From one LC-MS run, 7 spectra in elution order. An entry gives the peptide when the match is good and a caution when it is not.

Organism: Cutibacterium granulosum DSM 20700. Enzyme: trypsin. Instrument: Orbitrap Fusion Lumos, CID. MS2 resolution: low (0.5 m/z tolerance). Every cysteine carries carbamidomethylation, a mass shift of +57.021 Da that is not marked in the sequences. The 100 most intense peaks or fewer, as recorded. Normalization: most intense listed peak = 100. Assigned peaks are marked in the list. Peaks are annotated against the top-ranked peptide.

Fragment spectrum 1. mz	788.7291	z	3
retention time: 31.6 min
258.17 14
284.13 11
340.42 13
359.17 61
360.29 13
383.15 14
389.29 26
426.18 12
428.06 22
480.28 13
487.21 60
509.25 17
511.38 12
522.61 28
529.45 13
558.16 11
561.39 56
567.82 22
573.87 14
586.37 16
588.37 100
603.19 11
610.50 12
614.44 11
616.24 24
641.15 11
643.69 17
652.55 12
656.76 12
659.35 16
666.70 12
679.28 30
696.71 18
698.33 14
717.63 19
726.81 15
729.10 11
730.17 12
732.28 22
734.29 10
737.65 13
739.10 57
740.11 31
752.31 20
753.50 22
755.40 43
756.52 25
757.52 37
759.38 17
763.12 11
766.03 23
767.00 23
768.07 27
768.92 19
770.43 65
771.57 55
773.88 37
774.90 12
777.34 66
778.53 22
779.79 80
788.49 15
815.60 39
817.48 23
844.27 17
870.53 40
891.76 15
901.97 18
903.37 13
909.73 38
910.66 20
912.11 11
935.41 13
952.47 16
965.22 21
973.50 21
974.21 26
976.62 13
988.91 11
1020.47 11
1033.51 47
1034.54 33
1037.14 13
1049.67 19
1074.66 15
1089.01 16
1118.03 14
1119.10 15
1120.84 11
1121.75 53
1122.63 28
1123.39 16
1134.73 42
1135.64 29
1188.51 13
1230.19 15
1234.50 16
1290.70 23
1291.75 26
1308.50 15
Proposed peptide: unassigned

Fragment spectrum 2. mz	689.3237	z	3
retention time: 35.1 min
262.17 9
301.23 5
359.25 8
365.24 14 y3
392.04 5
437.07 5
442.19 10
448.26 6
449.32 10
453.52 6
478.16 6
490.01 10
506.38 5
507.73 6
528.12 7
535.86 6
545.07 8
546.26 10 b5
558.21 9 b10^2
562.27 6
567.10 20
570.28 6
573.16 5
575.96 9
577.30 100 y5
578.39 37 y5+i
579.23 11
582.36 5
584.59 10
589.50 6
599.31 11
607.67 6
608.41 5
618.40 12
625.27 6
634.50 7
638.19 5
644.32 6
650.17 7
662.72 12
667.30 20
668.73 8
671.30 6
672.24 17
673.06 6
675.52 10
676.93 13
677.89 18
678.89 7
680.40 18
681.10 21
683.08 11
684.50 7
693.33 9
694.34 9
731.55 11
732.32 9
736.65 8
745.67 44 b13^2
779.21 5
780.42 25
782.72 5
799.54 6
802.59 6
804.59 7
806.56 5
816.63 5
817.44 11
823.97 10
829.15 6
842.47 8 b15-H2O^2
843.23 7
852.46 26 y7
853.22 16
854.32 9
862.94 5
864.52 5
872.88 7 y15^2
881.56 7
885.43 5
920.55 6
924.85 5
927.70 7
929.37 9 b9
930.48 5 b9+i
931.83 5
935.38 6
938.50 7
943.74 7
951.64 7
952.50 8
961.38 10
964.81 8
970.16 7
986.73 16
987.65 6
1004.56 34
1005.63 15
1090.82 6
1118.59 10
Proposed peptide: SSFSHKPGTWVCDPDFAK
Certainty: leaning

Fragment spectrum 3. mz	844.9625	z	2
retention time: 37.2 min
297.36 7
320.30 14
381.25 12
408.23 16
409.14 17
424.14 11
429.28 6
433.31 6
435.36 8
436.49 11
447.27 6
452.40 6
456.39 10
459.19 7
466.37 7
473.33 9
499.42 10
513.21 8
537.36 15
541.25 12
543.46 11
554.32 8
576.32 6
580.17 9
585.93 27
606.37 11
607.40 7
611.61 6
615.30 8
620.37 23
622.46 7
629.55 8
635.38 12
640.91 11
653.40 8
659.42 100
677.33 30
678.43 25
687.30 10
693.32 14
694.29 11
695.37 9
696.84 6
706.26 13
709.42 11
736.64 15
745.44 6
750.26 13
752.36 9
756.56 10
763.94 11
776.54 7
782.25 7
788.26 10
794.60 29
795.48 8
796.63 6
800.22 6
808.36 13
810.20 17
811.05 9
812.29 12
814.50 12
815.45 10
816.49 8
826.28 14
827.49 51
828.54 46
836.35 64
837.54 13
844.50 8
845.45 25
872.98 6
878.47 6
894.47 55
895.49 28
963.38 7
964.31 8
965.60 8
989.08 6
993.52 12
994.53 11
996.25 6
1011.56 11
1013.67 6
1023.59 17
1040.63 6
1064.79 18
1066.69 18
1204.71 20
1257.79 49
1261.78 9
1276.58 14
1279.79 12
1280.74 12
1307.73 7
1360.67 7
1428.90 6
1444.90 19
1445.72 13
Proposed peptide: unidentified

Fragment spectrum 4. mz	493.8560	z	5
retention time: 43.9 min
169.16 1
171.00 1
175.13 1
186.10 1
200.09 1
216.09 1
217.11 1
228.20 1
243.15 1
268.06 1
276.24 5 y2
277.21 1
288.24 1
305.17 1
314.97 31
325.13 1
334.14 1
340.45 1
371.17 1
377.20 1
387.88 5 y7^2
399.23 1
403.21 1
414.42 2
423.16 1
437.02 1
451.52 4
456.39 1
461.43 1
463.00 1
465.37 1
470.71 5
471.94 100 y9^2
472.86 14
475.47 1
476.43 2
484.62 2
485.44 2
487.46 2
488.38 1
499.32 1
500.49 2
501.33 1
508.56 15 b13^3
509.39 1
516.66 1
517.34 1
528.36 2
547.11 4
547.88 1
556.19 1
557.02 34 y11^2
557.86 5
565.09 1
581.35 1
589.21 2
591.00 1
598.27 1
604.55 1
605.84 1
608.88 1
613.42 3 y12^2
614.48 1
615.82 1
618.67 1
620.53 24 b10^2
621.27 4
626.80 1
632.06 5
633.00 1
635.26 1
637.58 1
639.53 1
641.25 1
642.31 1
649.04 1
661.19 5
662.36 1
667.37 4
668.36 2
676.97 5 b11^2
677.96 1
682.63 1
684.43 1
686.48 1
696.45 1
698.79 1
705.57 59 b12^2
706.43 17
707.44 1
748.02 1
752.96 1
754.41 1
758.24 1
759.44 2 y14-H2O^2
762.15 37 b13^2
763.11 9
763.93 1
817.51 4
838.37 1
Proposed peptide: RLGDDEKDYFLGLPATGKPDTR at M+1
Certainty: fairly confident

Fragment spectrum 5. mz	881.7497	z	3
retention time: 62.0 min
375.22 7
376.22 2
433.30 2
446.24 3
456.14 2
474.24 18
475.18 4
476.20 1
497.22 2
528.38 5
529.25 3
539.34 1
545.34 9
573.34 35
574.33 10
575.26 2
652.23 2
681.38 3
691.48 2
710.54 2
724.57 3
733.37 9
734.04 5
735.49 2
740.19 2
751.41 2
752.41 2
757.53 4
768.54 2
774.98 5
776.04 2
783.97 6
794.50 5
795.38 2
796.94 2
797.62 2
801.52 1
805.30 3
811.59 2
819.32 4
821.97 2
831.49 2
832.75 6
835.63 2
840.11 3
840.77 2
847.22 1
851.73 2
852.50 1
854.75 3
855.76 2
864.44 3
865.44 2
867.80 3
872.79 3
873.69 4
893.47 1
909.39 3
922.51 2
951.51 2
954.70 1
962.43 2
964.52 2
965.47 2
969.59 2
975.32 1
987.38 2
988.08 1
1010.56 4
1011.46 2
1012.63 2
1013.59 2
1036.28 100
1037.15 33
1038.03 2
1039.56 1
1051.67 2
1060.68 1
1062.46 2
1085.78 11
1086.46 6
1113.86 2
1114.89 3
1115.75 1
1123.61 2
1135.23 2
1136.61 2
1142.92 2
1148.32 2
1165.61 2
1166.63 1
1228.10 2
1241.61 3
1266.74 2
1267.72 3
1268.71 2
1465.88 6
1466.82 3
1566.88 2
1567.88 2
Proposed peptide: unidentified

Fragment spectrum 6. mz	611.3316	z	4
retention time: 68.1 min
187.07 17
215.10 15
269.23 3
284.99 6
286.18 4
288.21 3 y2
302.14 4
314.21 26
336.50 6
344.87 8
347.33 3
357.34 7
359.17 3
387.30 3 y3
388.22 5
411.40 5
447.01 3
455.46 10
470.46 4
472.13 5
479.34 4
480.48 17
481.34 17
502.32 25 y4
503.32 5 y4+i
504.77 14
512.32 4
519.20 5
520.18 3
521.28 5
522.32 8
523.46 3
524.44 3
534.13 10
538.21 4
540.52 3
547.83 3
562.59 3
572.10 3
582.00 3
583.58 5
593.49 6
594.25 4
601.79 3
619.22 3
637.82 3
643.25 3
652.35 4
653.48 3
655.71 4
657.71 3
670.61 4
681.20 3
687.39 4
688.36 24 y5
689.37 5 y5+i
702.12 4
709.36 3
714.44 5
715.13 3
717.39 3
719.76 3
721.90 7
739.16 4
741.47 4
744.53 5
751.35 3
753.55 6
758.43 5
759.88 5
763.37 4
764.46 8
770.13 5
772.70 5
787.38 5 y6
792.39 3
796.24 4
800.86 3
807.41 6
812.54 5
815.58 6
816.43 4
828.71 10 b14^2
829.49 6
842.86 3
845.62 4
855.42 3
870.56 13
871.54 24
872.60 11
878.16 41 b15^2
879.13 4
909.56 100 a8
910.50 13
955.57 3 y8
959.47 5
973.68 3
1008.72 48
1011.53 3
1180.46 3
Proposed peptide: NRPLLVDEWQHVPAVWDVIR
Certainty: fairly confident
Error: +0.2 ppm

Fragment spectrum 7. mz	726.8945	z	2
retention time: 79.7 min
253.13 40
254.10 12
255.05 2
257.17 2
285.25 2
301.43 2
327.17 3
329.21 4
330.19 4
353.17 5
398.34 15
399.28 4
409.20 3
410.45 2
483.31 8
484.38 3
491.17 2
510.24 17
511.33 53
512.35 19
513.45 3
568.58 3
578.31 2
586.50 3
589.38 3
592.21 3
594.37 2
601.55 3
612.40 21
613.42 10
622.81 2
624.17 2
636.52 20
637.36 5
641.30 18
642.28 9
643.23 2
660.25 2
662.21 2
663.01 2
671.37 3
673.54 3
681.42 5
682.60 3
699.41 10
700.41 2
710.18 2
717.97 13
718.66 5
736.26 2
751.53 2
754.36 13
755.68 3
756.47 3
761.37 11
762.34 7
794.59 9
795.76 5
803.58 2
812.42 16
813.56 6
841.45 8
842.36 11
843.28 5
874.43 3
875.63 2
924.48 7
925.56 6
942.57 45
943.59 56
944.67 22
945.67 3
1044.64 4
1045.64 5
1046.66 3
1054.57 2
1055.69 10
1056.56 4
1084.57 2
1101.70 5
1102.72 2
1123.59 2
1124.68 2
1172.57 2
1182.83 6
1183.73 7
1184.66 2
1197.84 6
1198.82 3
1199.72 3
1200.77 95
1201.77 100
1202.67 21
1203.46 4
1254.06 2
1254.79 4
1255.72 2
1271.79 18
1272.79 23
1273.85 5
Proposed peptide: unknown